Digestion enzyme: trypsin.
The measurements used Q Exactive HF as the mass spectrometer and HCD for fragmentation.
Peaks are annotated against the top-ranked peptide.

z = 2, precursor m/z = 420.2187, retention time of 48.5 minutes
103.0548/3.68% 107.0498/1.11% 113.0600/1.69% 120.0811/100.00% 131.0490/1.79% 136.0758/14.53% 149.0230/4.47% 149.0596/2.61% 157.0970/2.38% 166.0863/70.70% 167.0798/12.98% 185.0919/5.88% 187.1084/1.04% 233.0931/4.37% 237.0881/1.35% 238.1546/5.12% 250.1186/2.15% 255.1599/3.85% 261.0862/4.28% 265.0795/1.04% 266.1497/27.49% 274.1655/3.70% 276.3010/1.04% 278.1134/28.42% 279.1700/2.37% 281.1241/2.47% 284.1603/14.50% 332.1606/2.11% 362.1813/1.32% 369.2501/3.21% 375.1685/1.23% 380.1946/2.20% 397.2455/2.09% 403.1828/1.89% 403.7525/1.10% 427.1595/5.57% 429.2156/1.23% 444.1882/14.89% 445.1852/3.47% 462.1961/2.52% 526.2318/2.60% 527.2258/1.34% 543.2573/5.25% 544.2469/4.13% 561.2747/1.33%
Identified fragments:
166.09,y1+ +F
279.17,y2+ +I
278.11,b2+ +YN
375.17,b3+ +P
462.20,b4+ +S
561.27,b5+ +V
261.09,b2-NH3+
444.19,b4-H2O+
543.26,b5-H2O+
544.25,b5-NH3+
250.12,a2+
157.10,internal-PS-CO
167.08,internal-PS-H2O
185.09,internal-PS
187.11,internal-SV
266.15,internal-PSV-H2O
284.16,internal-PSV
397.25,internal-PSVI
120.08,imm. F
136.08,imm. Y
Proposed peptide: YNPSVIF
Posterior probability: 95%
Matched intensity: 83%; Termini: one end was not made by the enzyme